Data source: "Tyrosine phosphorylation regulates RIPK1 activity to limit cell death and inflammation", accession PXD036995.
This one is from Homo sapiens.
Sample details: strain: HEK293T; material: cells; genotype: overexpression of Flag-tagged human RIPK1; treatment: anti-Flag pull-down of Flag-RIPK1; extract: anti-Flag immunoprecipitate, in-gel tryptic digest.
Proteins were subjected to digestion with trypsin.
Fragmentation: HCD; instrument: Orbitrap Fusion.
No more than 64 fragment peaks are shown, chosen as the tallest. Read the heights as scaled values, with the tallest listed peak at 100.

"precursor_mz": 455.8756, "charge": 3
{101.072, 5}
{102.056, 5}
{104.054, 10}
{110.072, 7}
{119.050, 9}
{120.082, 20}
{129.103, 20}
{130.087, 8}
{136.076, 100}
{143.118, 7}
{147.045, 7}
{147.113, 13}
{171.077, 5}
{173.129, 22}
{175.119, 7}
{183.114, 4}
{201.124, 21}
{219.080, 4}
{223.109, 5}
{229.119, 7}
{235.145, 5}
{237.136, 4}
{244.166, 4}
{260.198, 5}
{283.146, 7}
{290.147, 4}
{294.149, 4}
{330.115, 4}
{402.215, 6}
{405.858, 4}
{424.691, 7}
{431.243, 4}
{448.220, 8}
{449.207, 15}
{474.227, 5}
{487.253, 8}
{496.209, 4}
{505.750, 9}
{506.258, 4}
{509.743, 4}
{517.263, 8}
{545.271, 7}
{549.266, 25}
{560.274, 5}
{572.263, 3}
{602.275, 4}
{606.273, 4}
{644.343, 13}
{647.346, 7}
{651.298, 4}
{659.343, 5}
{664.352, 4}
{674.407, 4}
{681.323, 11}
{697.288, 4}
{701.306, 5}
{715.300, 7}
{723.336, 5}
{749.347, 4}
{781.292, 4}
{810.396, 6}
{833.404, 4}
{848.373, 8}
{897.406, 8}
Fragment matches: y1 +K at 147.113 | y4 +QHC[Carbamidomethyl] at 572.263 | y5 +E at 701.306 | y6 +F at 848.373 | y6^2 at 424.691 | y7^2 +V at 474.227 | y8^2 +A at 509.743 | y1-H2O at 129.103 | y1-NH3 at 130.087 | b3-H2O at 330.115 | a1 at 102.056 | immonium Q at 101.072 | immonium M at 104.054 | immonium H at 110.072 | immonium F at 120.082
Putative peptide: ESMAVFEQHC[Carbamidomethyl]K
Conf.: strong
Mods: carbamidomethylation on C10
Molecular formula: C57H88N16O19S2
Calculated monoisotopic mass: 1364.5853 Da
Error: +14.4 ppm
Intensity explained: 22%
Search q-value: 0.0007
From protein: Mitogen-activated protein kinase kinase kinase 7 (MAP3K7, O43318)
Residues: 518-528
Organism: Homo sapiens